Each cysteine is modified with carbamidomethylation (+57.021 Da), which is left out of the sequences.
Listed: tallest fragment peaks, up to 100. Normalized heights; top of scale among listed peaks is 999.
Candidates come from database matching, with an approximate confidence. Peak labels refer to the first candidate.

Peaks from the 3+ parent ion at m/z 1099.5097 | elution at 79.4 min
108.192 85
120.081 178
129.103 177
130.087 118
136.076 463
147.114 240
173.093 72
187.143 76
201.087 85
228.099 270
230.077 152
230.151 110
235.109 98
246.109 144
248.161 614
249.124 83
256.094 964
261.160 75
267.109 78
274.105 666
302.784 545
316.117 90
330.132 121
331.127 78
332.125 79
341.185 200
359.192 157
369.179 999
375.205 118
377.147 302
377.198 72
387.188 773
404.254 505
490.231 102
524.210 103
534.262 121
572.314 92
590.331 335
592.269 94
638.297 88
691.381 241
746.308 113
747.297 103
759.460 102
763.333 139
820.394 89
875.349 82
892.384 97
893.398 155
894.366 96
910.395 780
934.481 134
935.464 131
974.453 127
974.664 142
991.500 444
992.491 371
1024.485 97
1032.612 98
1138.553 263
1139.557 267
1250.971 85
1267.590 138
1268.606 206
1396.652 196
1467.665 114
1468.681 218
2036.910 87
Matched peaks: 147.11 = y1, 248.16 = y2, 404.25 = y4, 590.33 = y5, 691.38 = y6, 934.48 = y8, 991.50 = y9, 1138.55 = y10, 1267.59 = y11, 1396.65 = y12, 1467.67 = y13, 274.11 = b3, 387.19 = b4, 534.26 = b5, 763.33 = b7, 910.40 = b8, 129.10 = y1-H2O, 130.09 = y1-NH3, 230.15 = y2-H2O, 572.31 = y5-H2O, 974.45 = y9-NH3, 256.09 = b3-H2O, 369.18 = b4-H2O, 746.31 = b7-NH3, 892.38 = b8-H2O, 246.11 = a3, 359.19 = a4, 173.09 = internal EA-CO, 201.09 = internal EA, 230.08 = internal DN, 235.11 = internal AY, 261.16 = internal IF, 316.12 = internal DEA, 330.13 = internal AEE, 331.13 = internal TND, 375.21 = internal NFL, 377.15 = internal FDN, 490.23 = internal IFDN, 120.08 = imm F, 136.08 = imm Y, 1139.56 = y10 M+1
Peptide: (+27.99)-SGTIFDNFLITNDEAYAEEFGNETWGVTK, 85% or something else, 15%
Mods: formylation on the N-terminus
Formula: C148H210N34O52
Precursor mass error: +7.3 ppm
Bond coverage: 16 of 28
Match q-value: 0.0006
Precursor neutral mass: 3295.507 Da

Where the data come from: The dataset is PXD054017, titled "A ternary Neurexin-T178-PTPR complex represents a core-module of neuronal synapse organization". Organisms in this study: Mus musculus and Rattus norvegicus. Peptides were produced with trypsin as the protease. How were the ions fragmented? By HCD.